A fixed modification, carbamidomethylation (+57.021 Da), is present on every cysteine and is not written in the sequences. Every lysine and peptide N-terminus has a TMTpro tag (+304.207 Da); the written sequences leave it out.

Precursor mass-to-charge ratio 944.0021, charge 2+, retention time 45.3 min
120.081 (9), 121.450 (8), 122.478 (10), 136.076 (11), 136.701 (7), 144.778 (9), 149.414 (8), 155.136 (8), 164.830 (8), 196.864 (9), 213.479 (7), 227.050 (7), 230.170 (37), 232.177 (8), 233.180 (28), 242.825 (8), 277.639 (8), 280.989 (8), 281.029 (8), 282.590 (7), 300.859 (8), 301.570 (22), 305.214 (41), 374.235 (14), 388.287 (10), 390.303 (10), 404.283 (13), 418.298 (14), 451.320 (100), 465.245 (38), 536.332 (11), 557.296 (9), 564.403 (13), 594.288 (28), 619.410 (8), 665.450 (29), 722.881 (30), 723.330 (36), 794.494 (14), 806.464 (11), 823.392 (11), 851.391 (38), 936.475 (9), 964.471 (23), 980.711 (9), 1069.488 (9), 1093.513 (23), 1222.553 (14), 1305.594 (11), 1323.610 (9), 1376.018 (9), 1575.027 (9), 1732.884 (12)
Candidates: {"CEEQLEETIK": 0.99}
Elemental formula: C68[13C]14H137N15[15N]4O28S | Calculated mass: 1885.9952 Da | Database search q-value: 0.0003 | Order not shown by the fragments: none
Peak labels: 305.214 is cleaved tag | 451.320 is y1 | 465.245 is b1 | 564.403 is y2 | 594.288 is b2 | 665.450 is y3 | 723.330 is b3 | 794.494 is y4 | 823.392 is a4 | 851.391 is b4 | 936.475 is a5 | 964.471 is b5 | 1093.513 is b6 | 1222.553 is b7 | 1305.594 is b8-H2O | 1323.610 is b8

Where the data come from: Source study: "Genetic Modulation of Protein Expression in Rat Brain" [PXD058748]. Derived from Rattus norvegicus. Experimental condition: material: whole brain. Digested with trypsin. Acquisition: HCD on Orbitrap Fusion.